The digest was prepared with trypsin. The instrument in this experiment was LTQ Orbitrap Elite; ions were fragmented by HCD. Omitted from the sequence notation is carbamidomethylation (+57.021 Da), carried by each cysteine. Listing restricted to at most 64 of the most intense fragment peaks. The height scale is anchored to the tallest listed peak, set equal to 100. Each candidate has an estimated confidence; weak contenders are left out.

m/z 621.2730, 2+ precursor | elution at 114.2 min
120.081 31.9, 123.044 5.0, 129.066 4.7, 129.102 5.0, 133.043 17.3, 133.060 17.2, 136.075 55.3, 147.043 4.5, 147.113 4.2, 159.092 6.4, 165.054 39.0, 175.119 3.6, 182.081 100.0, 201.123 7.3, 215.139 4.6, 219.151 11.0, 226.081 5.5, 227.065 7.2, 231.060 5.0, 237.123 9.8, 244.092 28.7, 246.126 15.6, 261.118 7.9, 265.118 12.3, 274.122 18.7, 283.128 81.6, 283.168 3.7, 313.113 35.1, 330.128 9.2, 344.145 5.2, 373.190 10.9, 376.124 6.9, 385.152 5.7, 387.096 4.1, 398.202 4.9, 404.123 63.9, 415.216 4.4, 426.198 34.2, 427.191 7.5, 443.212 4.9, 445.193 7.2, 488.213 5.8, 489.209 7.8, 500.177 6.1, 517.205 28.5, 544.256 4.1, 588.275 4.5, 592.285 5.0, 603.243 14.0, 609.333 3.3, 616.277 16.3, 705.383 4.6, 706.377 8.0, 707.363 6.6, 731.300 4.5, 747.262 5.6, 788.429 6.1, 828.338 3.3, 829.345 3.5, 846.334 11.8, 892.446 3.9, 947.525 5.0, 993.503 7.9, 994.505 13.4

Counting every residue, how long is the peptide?
10 amino acid residues.

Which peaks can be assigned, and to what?
mz,ion
133.043,C(cam) immonium
136.075,Y immonium
182.081,y1
215.139,int(IT)
226.081,b2-H2O
227.065,b2-NH3
231.060,int(DD)
244.092,b2
246.126,int(CI-CO)
265.118,y2-H2O
274.122,int(CI)
283.128,y2
330.128,int(VDD)
344.145,int(DDI)
373.190,int(CIV)
376.124,a3
387.096,b3-NH3
404.123,b3
443.212,int(IVDD)
445.193,int(DDIT)
488.213,int(CIVD)
489.209,a4
500.177,b4-NH3
517.205,b4
616.277,b5
731.300,b6
846.334,b7

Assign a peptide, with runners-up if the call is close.
1. DQCIVDDITY (99%)

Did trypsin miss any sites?
No site was missed.